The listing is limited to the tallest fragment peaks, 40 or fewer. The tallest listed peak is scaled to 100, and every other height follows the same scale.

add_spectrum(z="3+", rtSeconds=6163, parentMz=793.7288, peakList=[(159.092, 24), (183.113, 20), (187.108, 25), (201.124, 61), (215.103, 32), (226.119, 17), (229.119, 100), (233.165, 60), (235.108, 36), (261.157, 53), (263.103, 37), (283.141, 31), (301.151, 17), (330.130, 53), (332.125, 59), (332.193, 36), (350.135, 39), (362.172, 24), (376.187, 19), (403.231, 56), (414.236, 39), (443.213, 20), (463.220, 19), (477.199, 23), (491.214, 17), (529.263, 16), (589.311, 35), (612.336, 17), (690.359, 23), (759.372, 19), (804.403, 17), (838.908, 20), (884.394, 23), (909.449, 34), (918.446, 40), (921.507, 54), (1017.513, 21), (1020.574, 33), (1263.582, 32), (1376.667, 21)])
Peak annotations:
261.157  y2 +NK
332.193  y3 +A
403.231  y4 +A
589.311  y5 +W
690.359  y6 +T
804.403  y7 +N
918.446  y8 +N
1017.513  y9 +V
1263.582  y11 +DM
1376.667  y12 +I
838.908  y15²⁺ +N[+0.9840]GK
229.119  b2 +ID
443.213  b4 +VD
201.124  a2
187.108  int DV-CO
215.103  int DV
235.108  int DF-CO
263.103  int DF
301.151  int N[+0.9840]GK
330.130  int DVD
362.172  int VDF
376.187  int DFI
414.236  int IN[+0.9840]GK
477.199  int DVDF
491.214  int DFIN[+0.9840]
159.092  imm(W)
Sequence: IDVDFIN[+0.9840]GKIDMVNNTWAANK
How sure: 95%
Formula: C105H163N27O34S
Calculated mass: 2378.1576 Da
Precursor error: +2.9 ppm
Intensity explained: 67%
Protein: Nickel transporter (HMPREF0397_1681, D5REP6)
Residues the ladder does not order: I1-D2, V3-D4, F5-I6, N7-K9, D11-M12, N20-K21

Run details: Sample species: Fusobacterium nucleatum subsp. nucleatum ATCC 23726. Experimental condition: strain: ATCC 23726; material: cells; genome: NZ_CP028109.1. Digestion enzyme: trypsin. Instrument used: Orbitrap Fusion. Fragmentation used: HCD.